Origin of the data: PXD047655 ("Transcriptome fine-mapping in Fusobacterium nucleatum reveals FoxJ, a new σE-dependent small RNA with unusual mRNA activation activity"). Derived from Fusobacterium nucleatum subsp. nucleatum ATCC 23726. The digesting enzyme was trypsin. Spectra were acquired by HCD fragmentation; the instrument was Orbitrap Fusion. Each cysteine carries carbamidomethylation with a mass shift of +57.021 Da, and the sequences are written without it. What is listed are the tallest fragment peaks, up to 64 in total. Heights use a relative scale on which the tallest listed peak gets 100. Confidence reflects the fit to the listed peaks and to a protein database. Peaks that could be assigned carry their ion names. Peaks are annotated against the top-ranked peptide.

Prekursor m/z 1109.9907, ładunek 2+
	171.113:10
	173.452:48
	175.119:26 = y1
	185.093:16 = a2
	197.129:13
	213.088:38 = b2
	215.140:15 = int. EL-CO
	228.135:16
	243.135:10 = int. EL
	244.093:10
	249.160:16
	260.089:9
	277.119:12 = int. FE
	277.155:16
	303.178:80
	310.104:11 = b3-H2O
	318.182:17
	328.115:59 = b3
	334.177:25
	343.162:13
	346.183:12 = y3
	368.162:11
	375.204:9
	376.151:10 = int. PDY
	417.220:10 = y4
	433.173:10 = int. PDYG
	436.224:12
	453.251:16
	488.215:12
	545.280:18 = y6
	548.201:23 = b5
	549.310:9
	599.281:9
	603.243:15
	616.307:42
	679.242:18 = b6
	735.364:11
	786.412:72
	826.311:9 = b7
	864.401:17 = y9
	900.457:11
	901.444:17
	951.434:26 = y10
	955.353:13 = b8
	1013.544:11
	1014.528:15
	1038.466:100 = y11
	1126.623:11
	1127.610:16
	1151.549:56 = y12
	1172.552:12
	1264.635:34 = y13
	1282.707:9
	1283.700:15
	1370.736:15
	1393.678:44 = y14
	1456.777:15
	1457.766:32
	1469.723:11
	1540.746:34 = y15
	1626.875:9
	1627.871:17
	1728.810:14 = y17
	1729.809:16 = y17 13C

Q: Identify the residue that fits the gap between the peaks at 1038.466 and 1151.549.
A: A residue mass of 113.084, that of leucine or isoleucine (L/I), matches the observed gap of 113.083.

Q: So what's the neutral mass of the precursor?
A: The m/z less the proton mass (1.00728), all multiplied by 2, is 2217.967 Da.

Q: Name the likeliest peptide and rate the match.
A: DPDYGMFELISSSTMGAAGNR (99%)